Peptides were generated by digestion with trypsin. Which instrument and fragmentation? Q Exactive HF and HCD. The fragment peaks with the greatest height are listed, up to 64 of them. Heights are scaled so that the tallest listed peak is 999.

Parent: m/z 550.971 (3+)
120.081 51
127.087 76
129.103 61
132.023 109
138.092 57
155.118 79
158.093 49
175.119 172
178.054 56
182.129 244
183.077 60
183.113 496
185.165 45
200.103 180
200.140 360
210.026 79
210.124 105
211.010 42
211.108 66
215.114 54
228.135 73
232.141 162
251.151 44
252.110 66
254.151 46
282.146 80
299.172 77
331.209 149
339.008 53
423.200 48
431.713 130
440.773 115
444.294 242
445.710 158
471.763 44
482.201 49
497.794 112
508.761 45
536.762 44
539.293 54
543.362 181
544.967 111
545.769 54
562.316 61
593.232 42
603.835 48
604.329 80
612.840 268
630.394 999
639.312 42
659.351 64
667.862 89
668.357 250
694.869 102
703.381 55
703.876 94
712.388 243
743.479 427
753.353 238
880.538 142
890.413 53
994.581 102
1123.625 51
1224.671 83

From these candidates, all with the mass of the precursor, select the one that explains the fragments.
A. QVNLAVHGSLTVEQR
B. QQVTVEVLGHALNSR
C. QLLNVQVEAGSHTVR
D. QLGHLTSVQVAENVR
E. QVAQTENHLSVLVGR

E - QVAQTENHLSVLVGR.

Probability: 0.99
Labelled peaks: 630.394 -> y6+ | 743.479 -> y7+ | 200.140 -> a2+ | 612.840 -> y11++ | 668.357 -> y12-NH3++ | 712.388 -> y13++ | 444.294 -> y4+ | 753.353 -> b7-H2O+ | 543.362 -> y5+ | 200.103 -> AQ internal | 175.119 -> y1+ | 232.141 -> y2+ | 445.710 -> b8-H2O++ | 331.209 -> y3+ | 880.538 -> y8+ | 440.773 -> y8++ | 497.794 -> y9++ | 544.967 -> prec-H2O+++ | 210.124 -> b2-H2O+ | 994.581 -> y9+ | 703.876 -> y13-NH3++ | 667.862 -> y12-H2O++ | 1224.671 -> y11+ | 282.146 -> b3-NH3+ | 604.329 -> y11-NH3++ | 299.172 -> b3+ | 228.135 -> b2+ | 211.108 -> b2-NH3+ | 252.110 -> NH internal | 562.316 -> y10++ | 703.381 -> y13-H2O++ | 215.114 -> y2-NH3+ | 545.769 -> b10-H2O++ | 890.413 -> b8-H2O+ | 1123.625 -> y10+ | 158.093 -> y1-NH3+ | 482.201 -> TENH internal | 603.835 -> y11-H2O++ | 251.151 -> HL internal | 639.312 -> b6-H2O+